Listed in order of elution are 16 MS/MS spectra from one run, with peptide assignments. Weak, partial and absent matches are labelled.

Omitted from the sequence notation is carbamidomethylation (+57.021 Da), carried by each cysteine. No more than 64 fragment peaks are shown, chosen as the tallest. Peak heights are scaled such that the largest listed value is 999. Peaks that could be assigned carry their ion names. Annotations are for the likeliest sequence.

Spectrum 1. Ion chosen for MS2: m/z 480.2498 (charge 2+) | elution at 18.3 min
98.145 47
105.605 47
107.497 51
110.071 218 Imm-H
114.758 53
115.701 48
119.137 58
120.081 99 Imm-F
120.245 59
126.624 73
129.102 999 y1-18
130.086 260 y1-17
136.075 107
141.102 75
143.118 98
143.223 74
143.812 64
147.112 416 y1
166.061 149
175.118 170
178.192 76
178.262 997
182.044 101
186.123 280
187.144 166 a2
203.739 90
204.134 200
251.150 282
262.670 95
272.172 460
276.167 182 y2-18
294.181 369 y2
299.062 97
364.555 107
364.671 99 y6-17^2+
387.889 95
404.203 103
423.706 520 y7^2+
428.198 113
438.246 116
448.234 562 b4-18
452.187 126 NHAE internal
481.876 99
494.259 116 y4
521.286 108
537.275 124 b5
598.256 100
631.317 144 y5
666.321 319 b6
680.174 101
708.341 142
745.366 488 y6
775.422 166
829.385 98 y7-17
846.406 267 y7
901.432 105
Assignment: LTNHAEFK - 0.99

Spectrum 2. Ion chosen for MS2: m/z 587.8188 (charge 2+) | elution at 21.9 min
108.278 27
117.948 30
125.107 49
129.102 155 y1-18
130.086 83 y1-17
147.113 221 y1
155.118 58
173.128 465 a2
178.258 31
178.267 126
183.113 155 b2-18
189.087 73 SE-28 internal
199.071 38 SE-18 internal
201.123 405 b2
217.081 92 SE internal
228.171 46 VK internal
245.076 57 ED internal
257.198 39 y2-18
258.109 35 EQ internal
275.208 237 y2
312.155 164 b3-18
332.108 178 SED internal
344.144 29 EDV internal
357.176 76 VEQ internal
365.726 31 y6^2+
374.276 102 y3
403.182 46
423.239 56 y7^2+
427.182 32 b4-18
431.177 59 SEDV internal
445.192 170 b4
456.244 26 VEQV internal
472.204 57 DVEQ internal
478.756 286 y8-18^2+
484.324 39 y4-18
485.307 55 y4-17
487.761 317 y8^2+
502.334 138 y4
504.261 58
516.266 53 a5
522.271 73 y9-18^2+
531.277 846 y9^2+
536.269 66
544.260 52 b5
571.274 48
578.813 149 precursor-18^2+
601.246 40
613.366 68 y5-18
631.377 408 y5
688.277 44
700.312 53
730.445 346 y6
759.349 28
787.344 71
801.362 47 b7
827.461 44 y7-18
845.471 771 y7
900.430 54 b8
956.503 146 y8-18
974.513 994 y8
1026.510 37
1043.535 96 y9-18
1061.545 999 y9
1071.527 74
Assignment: LSEDVEQVKK - 0.99

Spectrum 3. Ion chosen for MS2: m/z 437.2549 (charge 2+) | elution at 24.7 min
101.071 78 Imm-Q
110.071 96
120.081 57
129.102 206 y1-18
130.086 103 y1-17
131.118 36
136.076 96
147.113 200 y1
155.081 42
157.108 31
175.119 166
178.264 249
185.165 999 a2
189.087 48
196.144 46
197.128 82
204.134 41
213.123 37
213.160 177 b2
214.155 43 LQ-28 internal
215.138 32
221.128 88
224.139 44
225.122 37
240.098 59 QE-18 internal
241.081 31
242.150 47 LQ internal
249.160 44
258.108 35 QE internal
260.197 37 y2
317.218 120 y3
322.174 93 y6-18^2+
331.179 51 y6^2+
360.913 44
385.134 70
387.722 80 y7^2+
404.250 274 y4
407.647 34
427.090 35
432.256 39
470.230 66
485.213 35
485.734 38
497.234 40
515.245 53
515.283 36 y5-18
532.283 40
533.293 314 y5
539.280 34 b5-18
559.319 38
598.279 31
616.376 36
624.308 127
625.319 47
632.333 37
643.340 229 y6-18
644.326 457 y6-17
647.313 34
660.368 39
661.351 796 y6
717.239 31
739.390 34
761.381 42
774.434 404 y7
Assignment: VLQESGLK - 0.99

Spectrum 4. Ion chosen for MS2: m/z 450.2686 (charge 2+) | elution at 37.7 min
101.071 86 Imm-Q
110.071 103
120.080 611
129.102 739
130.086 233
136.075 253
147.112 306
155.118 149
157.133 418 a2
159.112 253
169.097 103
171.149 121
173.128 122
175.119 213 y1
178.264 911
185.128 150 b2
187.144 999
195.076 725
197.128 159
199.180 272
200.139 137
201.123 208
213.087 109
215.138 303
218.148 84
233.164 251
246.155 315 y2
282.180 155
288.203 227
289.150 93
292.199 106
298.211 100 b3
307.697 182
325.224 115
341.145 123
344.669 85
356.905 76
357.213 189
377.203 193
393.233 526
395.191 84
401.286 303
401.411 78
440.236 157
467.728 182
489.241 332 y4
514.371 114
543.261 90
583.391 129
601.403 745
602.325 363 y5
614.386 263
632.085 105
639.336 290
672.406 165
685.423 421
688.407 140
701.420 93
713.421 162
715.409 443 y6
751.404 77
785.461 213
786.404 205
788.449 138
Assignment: ALLIQDAR - 0.90

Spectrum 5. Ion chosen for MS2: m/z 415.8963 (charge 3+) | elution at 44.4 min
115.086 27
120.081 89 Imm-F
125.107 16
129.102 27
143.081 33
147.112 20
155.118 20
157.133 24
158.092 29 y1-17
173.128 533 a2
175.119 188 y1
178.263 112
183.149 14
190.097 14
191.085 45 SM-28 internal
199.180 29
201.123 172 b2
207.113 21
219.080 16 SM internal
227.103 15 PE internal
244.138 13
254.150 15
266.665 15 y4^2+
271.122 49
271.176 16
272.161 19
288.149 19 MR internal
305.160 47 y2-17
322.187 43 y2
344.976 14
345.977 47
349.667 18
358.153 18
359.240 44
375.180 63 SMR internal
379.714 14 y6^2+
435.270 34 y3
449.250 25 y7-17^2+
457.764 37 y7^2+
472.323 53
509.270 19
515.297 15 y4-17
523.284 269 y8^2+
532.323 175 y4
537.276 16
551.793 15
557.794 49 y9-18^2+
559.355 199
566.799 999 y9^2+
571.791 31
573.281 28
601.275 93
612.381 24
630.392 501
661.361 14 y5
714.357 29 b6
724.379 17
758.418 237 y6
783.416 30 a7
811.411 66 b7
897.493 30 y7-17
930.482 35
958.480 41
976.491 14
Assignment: LSMRPEPLFR - 0.99

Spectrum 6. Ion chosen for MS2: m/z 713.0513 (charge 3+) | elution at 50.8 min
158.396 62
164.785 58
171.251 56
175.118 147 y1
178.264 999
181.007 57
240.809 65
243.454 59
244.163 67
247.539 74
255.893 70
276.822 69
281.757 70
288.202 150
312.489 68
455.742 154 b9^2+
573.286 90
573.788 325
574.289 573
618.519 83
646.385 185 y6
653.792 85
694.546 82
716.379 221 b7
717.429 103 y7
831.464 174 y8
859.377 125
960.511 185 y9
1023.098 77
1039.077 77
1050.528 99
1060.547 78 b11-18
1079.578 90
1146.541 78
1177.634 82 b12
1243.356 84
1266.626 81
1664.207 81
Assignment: KGTVLCGPPPAVENASLIGTR - 0.90

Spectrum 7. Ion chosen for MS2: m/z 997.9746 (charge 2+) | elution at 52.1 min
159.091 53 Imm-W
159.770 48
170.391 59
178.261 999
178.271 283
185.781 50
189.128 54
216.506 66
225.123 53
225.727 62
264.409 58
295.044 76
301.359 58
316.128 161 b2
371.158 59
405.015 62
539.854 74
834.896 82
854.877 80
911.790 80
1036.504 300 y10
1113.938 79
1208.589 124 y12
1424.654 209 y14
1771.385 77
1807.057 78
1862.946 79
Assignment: WEIAASETAPTSAYSSPAR - 0.60

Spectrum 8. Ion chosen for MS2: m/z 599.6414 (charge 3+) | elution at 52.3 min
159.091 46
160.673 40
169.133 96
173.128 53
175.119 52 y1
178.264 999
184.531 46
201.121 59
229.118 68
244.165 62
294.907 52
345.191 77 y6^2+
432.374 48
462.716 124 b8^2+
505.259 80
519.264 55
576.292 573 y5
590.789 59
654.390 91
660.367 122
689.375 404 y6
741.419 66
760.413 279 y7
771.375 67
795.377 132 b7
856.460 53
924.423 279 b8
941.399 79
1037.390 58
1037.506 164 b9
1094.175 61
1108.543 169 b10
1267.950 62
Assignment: LMVHEGQELALGCLAR - 0.90

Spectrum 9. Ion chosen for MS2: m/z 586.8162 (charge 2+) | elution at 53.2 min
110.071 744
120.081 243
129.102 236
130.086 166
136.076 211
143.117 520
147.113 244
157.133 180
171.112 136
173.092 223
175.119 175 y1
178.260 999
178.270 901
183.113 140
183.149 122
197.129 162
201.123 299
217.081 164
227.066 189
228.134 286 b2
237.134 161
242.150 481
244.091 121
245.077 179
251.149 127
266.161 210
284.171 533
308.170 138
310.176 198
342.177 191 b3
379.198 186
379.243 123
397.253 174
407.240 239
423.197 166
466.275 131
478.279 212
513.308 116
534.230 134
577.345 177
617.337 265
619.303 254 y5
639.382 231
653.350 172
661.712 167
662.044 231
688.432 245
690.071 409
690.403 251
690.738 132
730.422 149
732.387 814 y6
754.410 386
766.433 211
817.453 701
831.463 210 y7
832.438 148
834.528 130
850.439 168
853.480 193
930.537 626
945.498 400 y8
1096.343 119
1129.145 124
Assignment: LNNVLDELSR - 0.90

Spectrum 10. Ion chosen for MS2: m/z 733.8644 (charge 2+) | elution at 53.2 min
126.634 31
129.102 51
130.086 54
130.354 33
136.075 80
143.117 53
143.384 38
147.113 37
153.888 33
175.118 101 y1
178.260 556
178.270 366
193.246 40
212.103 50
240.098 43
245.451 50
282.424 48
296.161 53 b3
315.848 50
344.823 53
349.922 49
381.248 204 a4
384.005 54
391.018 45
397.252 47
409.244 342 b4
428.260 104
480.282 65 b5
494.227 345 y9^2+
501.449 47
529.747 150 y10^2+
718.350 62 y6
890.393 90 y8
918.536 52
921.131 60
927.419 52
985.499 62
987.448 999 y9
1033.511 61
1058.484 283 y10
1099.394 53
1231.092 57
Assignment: [Gln->pyro-Glu]-QALIAPGDAESQQR - 0.90

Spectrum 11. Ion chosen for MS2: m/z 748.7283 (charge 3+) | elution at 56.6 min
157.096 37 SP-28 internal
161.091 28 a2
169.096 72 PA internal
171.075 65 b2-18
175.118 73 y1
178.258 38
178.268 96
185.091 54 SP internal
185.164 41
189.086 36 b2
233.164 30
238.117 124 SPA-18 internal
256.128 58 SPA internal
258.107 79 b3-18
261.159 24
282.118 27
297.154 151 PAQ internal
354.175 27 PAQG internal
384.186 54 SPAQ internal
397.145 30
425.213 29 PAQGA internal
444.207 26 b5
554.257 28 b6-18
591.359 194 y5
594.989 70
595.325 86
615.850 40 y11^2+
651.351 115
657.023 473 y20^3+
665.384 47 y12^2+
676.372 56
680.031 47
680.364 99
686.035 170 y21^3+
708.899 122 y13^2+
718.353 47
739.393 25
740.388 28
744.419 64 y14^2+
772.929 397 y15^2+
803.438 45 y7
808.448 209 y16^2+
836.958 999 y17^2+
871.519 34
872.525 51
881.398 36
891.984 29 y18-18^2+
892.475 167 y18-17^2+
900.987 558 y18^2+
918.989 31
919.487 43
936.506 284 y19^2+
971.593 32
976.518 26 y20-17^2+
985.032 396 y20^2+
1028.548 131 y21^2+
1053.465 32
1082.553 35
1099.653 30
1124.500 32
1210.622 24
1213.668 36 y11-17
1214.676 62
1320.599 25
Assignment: TSSPAQGAGASVSALRPDLGFVR - 0.99

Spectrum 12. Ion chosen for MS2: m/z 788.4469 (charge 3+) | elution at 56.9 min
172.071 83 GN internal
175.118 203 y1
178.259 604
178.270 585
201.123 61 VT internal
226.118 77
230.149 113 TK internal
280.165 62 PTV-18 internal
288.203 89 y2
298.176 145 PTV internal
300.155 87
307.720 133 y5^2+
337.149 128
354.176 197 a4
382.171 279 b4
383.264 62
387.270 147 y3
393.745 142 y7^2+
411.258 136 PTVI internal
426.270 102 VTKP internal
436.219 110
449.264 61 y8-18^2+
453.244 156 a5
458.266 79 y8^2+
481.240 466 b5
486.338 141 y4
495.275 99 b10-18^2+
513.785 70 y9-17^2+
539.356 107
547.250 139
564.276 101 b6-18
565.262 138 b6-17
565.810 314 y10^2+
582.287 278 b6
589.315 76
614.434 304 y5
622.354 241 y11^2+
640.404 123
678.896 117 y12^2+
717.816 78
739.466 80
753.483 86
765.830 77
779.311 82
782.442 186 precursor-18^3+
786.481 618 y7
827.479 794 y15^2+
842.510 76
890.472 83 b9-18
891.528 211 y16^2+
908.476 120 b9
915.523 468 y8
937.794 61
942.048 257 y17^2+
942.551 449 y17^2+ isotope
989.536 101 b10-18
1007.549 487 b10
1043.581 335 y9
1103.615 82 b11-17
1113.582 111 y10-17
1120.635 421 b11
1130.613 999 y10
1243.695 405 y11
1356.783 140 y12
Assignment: [Gln->pyro-Glu]-QVGNVTKPTVIISQEGDKVVIR - 0.99

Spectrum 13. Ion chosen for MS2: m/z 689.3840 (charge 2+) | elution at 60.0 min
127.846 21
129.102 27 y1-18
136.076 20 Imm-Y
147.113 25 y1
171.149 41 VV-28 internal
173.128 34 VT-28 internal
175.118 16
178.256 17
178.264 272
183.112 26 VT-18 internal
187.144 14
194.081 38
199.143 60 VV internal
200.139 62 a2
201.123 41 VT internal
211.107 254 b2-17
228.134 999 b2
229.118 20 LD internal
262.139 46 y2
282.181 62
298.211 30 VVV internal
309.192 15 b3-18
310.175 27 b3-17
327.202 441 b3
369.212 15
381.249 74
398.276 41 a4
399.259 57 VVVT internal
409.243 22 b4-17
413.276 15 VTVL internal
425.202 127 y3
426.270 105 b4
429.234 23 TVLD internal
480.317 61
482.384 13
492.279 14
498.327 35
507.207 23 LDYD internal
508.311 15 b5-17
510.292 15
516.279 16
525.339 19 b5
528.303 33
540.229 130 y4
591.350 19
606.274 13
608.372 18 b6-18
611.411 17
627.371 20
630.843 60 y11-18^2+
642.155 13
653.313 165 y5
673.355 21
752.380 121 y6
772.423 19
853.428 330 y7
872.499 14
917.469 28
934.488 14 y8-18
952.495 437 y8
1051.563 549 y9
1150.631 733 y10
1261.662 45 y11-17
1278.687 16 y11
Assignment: VQVVVTVLDYDK - 0.99

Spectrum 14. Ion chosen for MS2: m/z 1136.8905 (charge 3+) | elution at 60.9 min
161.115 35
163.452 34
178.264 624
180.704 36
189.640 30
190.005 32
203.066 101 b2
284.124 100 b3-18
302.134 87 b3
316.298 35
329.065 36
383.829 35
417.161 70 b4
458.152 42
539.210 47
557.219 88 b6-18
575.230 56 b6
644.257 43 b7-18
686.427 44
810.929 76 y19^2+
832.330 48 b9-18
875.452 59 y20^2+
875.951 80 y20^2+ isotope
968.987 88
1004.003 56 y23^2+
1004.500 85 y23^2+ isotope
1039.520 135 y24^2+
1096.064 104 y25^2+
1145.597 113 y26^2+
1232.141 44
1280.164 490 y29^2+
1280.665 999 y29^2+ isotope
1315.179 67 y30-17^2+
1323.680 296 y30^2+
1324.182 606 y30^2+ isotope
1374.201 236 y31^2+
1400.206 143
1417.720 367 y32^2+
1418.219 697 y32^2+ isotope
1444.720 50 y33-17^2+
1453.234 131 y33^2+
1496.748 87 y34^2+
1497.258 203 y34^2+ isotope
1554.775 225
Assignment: DSVDSASTSPTAVLAAGEEVGAGGGPGGGRPGTGTPLR - 0.90

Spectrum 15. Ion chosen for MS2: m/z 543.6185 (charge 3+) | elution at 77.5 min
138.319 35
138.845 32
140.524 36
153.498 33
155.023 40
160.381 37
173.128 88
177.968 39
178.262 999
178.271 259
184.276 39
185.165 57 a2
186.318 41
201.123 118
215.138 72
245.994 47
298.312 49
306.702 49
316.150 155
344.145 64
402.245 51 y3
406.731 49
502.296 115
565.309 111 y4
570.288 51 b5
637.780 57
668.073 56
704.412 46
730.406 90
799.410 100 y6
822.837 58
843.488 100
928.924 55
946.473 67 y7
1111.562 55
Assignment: LVDQNIFSFYLNR - 0.90

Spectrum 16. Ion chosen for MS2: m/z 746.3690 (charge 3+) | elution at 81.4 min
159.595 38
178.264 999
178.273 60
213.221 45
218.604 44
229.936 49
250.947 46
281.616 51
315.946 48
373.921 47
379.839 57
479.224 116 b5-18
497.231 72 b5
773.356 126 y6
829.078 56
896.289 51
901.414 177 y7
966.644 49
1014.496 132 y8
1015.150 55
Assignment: [Gln->pyro-Glu]-QLANSLSGVQNQLQSFNSYR - 0.60

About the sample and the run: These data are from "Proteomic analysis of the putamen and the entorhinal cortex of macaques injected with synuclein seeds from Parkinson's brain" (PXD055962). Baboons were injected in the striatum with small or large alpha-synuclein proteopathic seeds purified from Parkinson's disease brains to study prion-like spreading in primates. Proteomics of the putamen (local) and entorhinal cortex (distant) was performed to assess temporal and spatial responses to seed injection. Conditions of this sample: organism: Papio (baboon). Proteins were cut into peptides with trypsin. Fragmentation: HCD; instrument: Orbitrap Fusion Lumos.